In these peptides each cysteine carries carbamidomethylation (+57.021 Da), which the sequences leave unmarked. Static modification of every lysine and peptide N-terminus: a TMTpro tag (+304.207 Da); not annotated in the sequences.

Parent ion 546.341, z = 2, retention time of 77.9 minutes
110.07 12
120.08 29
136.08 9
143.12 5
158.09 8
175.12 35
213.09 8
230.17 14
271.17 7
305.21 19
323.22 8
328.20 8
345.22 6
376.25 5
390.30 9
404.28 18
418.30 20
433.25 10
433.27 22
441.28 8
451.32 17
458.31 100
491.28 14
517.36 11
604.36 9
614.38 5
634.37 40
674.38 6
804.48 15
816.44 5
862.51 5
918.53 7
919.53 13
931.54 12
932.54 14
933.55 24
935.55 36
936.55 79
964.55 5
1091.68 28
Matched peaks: 175.12 -> y1 +R, 345.22 -> y3 +GI, 458.31 -> y4 +I, 674.38 -> y6 +TD, 418.30 -> b1 +L, 634.37 -> b3 +TD, 804.48 -> b5 +IG, 158.09 -> y1-NH3, 271.17 -> y2-NH3, 328.20 -> y3-NH3, 441.28 -> y4-NH3, 390.30 -> a1, 1091.68 -> precursor, 305.21 -> cleaved tag
Matches: {"LTDIGIR": "95%"}
Explained intensity: 44%; Bonds covered: 5 of 6; Stretches of unproven order: T2-D3

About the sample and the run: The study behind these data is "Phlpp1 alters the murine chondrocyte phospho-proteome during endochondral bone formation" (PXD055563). Biological source: Mus musculus. Digestion enzyme: trypsin. The mass spectrometer used for acquisition was Orbitrap Fusion Lumos.